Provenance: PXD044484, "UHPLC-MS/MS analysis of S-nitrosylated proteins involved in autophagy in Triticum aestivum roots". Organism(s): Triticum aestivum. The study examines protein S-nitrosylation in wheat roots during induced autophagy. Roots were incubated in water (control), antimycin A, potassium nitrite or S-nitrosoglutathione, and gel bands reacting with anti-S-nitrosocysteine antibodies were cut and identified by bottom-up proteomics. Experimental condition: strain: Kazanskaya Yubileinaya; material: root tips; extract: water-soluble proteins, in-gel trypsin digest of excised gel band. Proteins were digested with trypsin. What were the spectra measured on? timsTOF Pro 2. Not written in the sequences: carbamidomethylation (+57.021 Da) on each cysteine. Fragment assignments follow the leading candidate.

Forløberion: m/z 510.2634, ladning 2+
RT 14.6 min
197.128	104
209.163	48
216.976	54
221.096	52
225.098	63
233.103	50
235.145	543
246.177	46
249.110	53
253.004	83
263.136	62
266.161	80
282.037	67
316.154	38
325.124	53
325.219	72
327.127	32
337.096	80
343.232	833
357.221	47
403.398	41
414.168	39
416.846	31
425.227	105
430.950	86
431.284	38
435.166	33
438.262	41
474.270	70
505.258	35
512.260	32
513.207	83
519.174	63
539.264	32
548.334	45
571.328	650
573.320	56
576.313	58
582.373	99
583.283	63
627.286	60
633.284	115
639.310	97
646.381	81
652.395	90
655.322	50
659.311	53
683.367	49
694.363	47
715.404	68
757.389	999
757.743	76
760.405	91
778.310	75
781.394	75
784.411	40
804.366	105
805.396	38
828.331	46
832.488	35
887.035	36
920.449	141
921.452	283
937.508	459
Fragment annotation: 246.177 [y2] | 343.232 [y3] | 474.270 [y4] | 571.328 [y5] | 757.389 [y7] | 920.449 [y8] | 263.136 [b2] | 325.219 [y3-H2O] | 235.145 [a2] | 197.128 [int PV]
Leading candidate: VYGEPMPVK (prob. 0.99)
Molecular formula: C47H74N10O13S
Theoretical neutral mass: 1018.5158 Da
Cleavages seen: 6 of 8
Observed mass: 1018.512 Da